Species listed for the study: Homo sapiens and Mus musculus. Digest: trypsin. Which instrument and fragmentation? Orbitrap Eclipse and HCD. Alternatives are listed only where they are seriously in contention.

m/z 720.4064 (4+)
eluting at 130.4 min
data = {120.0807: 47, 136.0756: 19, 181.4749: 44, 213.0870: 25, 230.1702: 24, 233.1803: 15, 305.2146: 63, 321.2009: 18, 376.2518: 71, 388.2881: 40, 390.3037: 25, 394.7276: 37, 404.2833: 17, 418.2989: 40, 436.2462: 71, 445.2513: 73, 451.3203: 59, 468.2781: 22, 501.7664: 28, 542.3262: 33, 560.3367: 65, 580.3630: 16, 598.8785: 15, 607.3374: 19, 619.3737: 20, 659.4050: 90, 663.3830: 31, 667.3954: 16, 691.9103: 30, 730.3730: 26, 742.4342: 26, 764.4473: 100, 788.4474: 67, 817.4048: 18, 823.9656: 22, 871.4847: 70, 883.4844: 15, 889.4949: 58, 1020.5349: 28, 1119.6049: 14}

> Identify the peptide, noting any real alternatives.
* (tmtpro)-APSVETMVLYTGEK(tmtpro)PSEK(tmtpro) [confident, 99%]

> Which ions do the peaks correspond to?
immonium Y at 136.0756; whole tag at 305.2146; b1 at 376.2518; internal TMVL at 445.2513; y1 at 451.3203; b3-H2O at 542.3262; b3 at 560.3367; y2 at 580.3630; y5++ at 598.8785; internal GEK(tmtpro) at 619.3737; b4 at 659.4050; y3 at 667.3954; y7++ at 691.9103; y8++ at 742.4342; y4 at 764.4473; b5 at 788.4474; y9++ at 823.9656; b6-H2O at 871.4847; b6 at 889.4949; b7 at 1020.5349; b8 at 1119.6049

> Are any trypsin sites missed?
None present.

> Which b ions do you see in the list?
b1, b3, b4, b5, b6, b7 and b8.

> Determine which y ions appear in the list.
y1, y2, y3, y4, y5, y7, y8 and y9.